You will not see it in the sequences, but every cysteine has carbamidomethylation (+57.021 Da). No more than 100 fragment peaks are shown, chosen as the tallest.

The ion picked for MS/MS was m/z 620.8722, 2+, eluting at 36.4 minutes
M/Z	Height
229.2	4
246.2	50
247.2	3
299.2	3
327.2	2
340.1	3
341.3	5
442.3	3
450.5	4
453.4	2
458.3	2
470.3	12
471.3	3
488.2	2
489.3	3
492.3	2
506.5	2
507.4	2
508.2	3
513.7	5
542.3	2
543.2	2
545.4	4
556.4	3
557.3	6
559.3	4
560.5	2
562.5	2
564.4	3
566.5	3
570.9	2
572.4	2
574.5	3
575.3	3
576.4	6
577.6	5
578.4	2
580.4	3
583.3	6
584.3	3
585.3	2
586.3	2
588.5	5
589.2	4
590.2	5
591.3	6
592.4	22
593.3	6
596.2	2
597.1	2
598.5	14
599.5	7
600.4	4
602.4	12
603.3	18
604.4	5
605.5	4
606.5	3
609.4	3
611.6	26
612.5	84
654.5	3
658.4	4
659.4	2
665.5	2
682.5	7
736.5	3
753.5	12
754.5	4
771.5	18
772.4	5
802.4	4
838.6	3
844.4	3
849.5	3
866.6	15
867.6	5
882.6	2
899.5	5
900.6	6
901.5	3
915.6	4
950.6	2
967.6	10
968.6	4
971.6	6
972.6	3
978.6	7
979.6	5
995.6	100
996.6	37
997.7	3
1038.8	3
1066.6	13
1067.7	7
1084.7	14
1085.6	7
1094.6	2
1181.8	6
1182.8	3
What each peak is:
y2: 246.2
y5: 559.3
y6: 658.4
y7: 771.5
y8: 900.6
y9: 971.6
y10: 1084.7
b3: 341.3
b4: 470.3
b5: 583.3
b6: 682.5
b7: 753.5
b8: 866.6
b9: 995.6
b10: 1066.6
y5-NH3: 542.3
y8-H2O: 882.6
b6-NH3: 665.5
b7-NH3: 736.5
b8-NH3: 849.5
b9-NH3: 978.6
a4: 442.3
a9: 967.6
parent-H2O++: 611.6
b5 13C: 584.3
y6 13C: 659.4
y7 13C: 772.4
b8 13C: 867.6
y8 13C: 901.5
y9 13C: 972.6
b9-NH3 13C: 979.6
b9 13C: 996.6
y10 13C: 1085.6
Top candidate: RLAELVALEAR (firm, 99%)
Modified residues: none
Monoisotopic mass: 1239.7299 Da
Explained intensity: 52%
Bonds covered: 10 of 10
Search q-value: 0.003
Residues whose order the peaks leave open: none

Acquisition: Mass spectrometer: Orbitrap Fusion ETD. Fragmentation method: CID. Fragments were measured at unit resolution, so match them within 0.5 m/z. The sample consists of synthetic peptides.